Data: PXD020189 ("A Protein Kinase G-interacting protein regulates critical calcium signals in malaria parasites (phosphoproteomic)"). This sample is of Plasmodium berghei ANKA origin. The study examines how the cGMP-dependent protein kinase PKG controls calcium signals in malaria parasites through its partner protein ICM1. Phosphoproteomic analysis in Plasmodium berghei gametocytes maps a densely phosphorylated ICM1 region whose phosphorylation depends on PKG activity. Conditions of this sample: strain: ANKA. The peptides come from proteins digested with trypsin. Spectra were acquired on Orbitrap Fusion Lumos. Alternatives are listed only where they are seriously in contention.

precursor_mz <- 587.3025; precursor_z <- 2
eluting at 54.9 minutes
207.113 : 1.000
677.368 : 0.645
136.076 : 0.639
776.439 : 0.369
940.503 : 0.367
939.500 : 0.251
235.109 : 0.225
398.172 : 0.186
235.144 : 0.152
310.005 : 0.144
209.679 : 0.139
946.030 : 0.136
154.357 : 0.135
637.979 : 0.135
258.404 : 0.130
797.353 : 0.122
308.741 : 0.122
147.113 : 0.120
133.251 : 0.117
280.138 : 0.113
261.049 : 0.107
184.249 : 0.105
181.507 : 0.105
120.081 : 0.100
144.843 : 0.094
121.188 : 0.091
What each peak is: 147.113 is y1 | 677.368 is y6 | 776.439 is y7 | 939.500 is y8 | 235.109 is b2 | 398.172 is b3 | 207.113 is a2 | 120.081 is imm F | 136.076 is imm Y
Putative peptide: SFYVASC(+57.02)VIK (confidence 90%)
Explained intensity: 60%; Bond coverage: 4 of 9; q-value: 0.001; Protein: Uncharacterized protein (PBANKA_0717200, A0A509AMW8); Protein positions: 1247-1256; Precursor neutral mass: 1172.590 Da